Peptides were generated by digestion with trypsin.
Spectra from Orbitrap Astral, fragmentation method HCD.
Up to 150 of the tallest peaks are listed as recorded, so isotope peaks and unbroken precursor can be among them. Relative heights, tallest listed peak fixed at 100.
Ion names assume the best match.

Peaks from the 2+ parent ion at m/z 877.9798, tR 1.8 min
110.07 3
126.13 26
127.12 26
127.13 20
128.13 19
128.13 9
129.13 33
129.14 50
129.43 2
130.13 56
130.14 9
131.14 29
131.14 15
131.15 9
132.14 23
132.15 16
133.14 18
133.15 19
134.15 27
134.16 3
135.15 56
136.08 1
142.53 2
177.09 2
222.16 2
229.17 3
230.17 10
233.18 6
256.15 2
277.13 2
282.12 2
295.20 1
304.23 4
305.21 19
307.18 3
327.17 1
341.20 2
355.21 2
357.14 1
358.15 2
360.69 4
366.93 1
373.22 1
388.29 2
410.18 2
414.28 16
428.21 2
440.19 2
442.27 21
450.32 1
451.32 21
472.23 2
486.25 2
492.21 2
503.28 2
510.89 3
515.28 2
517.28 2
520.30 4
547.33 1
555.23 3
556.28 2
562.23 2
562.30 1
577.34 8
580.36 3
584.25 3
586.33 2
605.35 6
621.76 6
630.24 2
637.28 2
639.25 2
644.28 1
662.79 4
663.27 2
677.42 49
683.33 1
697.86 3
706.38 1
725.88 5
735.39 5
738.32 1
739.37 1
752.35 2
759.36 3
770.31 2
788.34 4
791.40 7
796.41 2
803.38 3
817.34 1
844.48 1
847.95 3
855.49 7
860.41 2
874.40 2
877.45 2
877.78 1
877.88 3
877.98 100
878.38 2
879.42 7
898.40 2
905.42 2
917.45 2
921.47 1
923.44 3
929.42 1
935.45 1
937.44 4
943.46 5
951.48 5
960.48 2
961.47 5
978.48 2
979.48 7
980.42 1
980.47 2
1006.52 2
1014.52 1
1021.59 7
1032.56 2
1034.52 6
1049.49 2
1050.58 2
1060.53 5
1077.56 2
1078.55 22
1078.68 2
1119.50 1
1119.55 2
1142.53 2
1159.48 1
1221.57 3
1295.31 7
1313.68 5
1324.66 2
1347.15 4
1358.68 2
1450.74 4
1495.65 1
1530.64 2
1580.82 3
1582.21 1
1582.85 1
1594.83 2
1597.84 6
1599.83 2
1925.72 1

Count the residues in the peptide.
Number of residues: 10.

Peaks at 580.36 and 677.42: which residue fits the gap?
For a gap of 97.06, the match is proline (P), with residue mass 97.05.

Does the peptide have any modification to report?
Yes, specifically a TMTpro tag on the N-terminus and a TMTpro tag on K10.

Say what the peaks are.
110.07 is imm H | 126.13 is tag reporter | 127.12 is tag reporter | 127.13 is tag reporter | 128.13 is tag reporter | 128.13 is tag reporter | 129.13 is tag reporter | 129.14 is tag reporter | 130.13 is tag reporter | 130.14 is tag reporter | 131.14 is tag reporter | 131.14 is tag reporter | 131.15 is tag reporter | 132.14 is tag reporter | 132.15 is tag reporter | 133.14 is tag reporter | 133.15 is tag reporter | 134.15 is tag reporter | 134.16 is tag reporter | 135.15 is tag reporter | 136.08 is imm Y | 305.21 is whole tag | 414.28 is a1 | 442.27 is b1 | 451.32 is y1 | 577.34 is a2 | 580.36 is y2 | 677.42 is y3 | 706.38 is a3 | 791.40 is b4 | 860.41 is b5-H2O | 877.98 is parent^2+ | 961.47 is b6-H2O | 979.48 is b6 | 1021.59 is y7 | 1060.53 is b7-H2O | 1078.55 is b7 | 1313.68 is y9

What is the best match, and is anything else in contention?
[+304.2071]-HYEGSTVPEK[+304.2071]
Conf.: 0.99
Other candidates: n/a